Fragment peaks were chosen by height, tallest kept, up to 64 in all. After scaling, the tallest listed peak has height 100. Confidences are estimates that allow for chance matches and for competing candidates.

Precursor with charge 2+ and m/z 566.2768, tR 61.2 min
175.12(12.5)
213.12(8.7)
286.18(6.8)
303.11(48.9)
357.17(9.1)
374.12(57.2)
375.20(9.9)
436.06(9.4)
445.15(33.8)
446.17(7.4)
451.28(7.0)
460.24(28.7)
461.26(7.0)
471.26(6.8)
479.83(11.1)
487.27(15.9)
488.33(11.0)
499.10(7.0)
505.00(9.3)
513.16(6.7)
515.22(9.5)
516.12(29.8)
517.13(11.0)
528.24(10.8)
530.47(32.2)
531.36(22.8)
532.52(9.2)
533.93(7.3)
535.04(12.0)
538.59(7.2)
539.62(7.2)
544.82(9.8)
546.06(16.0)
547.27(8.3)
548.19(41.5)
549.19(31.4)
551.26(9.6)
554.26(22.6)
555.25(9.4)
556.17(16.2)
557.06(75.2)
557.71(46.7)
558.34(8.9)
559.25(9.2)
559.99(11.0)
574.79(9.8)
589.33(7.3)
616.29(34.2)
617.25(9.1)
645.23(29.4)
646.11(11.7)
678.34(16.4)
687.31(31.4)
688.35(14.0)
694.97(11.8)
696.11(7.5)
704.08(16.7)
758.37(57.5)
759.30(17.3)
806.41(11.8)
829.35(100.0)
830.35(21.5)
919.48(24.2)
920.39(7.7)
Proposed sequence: [+42.0106]-MEAAAELAQR - almost certain, 99%
Mods: acetylation on the N-terminus; Molecular formula: C46H78N14O17S; Matched intensity: 51%; Cleavages seen: 6 of 9; Observed mass: 1130.539 Da; Order taken from the database: E2-A3, L7-Q9
Annotated peaks: 175.12 is y_1; 286.18 is y_2-NH3; 303.11 is y_2 or b_2; 357.17 is y_3-NH3; 374.12 is b_3 or y_3; 445.15 is b_4; 446.17 is b_4 M+1; 479.83 is y_9++; 487.27 is y_4; 499.10 is b_5-NH3; 516.12 is b_5; 517.13 is b_5 M+1; 557.06 is precursor-H2O++; 616.29 is y_5; 617.25 is y_5 M+1; 645.23 is b_6; 646.11 is b_6 M+1; 687.31 is y_6; 688.35 is y_6 M+1; 758.37 is y_7; 759.30 is y_7 M+1; 829.35 is y_8 or b_8

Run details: Digestion protease: trypsin. Fragmentation was carried out by CID. Expect fragment mass errors of up to 0.5 m/z.